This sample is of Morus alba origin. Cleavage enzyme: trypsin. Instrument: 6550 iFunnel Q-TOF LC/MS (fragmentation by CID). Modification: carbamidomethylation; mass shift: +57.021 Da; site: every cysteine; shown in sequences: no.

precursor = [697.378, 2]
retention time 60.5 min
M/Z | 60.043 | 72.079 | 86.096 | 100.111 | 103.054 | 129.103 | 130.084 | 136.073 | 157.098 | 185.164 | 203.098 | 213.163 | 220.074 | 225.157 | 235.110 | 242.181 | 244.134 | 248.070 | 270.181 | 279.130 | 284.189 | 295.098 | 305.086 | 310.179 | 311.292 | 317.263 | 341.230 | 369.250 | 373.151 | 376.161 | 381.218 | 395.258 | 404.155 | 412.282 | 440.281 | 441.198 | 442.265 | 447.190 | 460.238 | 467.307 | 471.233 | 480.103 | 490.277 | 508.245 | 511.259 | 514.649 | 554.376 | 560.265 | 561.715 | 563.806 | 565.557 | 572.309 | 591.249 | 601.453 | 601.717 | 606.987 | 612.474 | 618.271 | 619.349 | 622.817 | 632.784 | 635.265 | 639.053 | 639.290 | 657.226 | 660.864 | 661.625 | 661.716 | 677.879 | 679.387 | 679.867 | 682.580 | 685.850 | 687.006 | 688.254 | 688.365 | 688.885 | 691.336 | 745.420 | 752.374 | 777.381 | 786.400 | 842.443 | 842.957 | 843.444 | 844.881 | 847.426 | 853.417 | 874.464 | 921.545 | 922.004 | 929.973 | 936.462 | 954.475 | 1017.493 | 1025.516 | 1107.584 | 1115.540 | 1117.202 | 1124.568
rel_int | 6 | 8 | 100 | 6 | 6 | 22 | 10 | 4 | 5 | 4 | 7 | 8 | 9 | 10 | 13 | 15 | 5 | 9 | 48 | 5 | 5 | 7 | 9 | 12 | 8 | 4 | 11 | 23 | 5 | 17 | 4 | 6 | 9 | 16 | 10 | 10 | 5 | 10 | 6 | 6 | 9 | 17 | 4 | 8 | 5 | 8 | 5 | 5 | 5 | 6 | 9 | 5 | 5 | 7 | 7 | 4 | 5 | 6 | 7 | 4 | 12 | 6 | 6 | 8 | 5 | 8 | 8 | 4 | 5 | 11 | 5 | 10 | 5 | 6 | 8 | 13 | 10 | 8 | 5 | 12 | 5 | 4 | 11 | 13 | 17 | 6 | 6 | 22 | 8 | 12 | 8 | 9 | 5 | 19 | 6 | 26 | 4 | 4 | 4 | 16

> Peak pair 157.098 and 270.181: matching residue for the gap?
The difference is 113.083, which corresponds to leucine or isoleucine (L/I), residue mass 113.084.

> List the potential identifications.
GVIVATTLEEAYK
Posterior probability: 90%

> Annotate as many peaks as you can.
310.179 y2+; 381.218 y3+; 639.290 y5+; 752.374 y6+; 853.417 y7+; 954.475 y8+; 1025.516 y9+; 1124.568 y10+; 619.349 y11++; 157.098 b2+; 270.181 b3+; 369.250 b4+; 440.281 b5+; 130.084 y1-NH3+; 936.462 y8-H2O+; 129.103 a2+; 688.365 parent-H2O++; 72.079 imm(V); 86.096 imm(L/I); 136.073 imm(Y)